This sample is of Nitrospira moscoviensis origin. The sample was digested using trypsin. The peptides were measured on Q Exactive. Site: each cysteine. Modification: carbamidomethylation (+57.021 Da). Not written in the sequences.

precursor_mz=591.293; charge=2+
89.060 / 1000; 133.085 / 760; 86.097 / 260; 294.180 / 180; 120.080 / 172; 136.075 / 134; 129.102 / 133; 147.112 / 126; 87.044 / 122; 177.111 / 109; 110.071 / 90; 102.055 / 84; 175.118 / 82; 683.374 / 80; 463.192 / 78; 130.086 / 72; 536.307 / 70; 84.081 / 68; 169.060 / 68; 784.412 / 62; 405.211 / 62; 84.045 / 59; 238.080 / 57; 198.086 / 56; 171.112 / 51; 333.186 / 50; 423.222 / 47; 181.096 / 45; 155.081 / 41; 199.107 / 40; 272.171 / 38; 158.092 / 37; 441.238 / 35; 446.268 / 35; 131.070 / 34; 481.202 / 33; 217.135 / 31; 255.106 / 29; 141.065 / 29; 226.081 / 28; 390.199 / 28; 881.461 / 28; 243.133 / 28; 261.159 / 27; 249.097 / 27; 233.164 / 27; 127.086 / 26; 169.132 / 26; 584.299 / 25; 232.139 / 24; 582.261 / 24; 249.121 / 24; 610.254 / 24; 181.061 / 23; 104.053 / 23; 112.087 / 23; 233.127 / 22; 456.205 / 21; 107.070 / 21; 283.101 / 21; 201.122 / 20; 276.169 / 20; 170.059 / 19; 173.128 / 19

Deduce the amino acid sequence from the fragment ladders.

The precursor's neutral mass is 1180.571 Da, given m/z 591.293 and charge 2+.

y ions, from the C-terminus, starting at water plus a proton (19.018):
y1 147.112: +128.094 = K
y2 294.180: +147.068 = F
y3 423.222: +129.042 = E
y4 536.307: +113.085 = L/I
y5 683.374: +147.067 = F
y6 784.412: +101.038 = T
y7 881.461: +97.049 = P
Spacing between the final y ion and MH+: 300.12 = possibly H + Y, or N + W

Combined: [300.12]PTFLEFK. These steps give only the mass of each gap. I and L are not distinguished.

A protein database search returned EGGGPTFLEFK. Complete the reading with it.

300.12 Da is EGGG, whose residues add up to 300.107.
Whole peptide: calculated 1180.576 Da, measured 1180.571.

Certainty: confident, 99%
Labelled peaks:
84.045,Imm-E-H2O
84.081,Imm-K-NH3
86.097,Imm-L/I
102.055,a1
120.080,Imm-F
129.102,y1-H2O
130.086,y1-NH3
147.112,y1
169.060,b2-H2O
226.081,b3-H2O
276.169,y2-H2O
283.101,b4-H2O
294.180,y2
333.186,y5-H2O^2
390.199,int FLE
405.211,y3-H2O
423.222,y3
441.238,y7^2
481.202,b6-H2O
536.307,y4
683.374,y5
784.412,y6
881.461,y7